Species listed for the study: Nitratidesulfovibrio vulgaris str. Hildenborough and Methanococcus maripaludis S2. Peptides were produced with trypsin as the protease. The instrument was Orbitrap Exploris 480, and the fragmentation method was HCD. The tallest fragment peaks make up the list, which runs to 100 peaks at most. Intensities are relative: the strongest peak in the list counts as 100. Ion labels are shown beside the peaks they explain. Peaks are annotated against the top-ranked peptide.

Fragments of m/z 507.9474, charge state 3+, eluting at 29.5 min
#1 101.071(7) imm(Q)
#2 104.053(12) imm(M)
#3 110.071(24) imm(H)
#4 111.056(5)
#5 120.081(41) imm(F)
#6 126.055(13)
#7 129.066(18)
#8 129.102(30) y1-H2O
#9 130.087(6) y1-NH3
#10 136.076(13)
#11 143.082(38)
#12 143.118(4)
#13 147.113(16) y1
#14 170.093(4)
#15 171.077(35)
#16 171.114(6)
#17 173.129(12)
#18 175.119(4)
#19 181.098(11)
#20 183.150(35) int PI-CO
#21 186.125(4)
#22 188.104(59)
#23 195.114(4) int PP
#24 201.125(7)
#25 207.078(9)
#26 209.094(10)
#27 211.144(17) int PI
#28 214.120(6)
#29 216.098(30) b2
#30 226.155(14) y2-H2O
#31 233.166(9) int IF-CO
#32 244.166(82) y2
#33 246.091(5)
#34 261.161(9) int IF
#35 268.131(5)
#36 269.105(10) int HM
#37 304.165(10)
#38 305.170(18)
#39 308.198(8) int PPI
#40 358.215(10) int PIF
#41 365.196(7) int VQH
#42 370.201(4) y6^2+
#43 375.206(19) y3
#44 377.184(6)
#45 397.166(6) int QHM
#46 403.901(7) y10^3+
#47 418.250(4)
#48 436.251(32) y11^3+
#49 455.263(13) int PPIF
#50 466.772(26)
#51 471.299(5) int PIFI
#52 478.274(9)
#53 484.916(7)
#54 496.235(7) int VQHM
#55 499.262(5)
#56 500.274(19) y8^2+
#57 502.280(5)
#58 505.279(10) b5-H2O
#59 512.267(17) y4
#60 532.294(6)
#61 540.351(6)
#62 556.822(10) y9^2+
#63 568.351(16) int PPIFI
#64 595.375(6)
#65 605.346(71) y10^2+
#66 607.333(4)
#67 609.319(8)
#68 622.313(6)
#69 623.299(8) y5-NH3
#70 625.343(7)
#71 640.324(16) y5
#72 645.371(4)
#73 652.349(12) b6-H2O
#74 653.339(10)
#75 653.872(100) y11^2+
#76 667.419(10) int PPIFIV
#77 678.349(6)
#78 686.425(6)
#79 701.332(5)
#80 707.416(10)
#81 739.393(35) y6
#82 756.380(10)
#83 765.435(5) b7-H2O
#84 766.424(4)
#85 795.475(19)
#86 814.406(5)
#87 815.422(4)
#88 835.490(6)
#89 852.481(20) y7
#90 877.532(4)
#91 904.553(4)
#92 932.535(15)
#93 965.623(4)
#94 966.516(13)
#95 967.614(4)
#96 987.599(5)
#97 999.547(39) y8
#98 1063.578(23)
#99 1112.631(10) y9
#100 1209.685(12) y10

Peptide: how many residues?
Peptide length = 13 residues.

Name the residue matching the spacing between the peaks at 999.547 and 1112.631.
The difference is 113.084, which corresponds to leucine or isoleucine (L/I), residue mass 113.084.

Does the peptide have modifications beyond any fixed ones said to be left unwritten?
Negative.

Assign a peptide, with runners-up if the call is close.
NTPPIFIVQHMPK
P(correct): 0.99